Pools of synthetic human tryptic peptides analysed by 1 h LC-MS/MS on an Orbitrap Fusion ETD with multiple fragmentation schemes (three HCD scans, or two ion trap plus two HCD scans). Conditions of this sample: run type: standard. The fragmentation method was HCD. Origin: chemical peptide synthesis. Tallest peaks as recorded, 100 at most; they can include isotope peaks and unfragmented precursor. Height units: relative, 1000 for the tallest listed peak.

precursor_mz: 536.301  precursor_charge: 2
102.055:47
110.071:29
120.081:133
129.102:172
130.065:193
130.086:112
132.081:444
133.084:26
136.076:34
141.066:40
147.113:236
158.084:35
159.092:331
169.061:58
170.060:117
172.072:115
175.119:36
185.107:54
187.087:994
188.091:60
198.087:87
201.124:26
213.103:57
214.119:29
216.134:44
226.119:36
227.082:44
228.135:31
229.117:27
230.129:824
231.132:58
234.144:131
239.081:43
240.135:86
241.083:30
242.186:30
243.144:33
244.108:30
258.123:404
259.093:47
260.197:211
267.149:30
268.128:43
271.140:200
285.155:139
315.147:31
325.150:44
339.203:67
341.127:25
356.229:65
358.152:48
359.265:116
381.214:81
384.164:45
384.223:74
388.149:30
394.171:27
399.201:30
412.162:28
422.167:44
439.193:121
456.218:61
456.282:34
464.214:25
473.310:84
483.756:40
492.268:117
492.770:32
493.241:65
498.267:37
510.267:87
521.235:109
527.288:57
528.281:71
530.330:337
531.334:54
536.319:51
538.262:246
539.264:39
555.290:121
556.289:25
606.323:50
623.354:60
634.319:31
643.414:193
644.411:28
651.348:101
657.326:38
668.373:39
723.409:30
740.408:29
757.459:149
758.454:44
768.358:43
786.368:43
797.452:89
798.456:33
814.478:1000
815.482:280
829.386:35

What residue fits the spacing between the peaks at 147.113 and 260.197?
The peaks are 113.084 apart, matching leucine or isoleucine (L/I) with residue mass 113.084.

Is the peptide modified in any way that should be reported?
The answer is no.

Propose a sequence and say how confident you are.
AWGNLGNVLK
Est. probability: 99%

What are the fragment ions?
147.113 y1 +K, 260.197 y2 +L, 359.265 y3 +V, 473.310 y4 +N, 530.330 y5 +G, 643.414 y6 +L, 757.459 y7 +N, 814.478 y8 +G, 258.123 b2 +AW, 315.147 b3 +G, 129.102 y1-H2O, 130.086 y1-NH3, 242.186 y2-H2O, 456.282 y4-NH3, 797.452 y8-NH3, 492.268 y9-NH3^2, 412.162 b4-NH3, 230.129 a2, 172.072 GN internal, 214.119 NV internal, 228.135 NL internal, 244.108 WG internal, 271.140 GNV internal, 285.155 GNL internal, 358.152 WGN internal, 384.223 LGNV internal, 399.201 NLGN internal, 159.092 imm W, 231.132 a2 isotope, 492.770 y9-NH3^2 isotope, 531.334 y5 isotope, 798.456 y8-NH3 isotope, 815.482 y8 isotope

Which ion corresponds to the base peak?
The peak at m/z 814.478 is the ion y8, which here means the last 8 residues (GNLGNVLK), charge 1+.

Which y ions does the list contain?
y1, y2, y3, y4, y5, y6, y7 and y8.

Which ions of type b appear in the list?
b2 and b3.

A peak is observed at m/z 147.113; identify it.
You are looking at y1 at m/z 147.113, which corresponds to the last residue (K), charge 1+.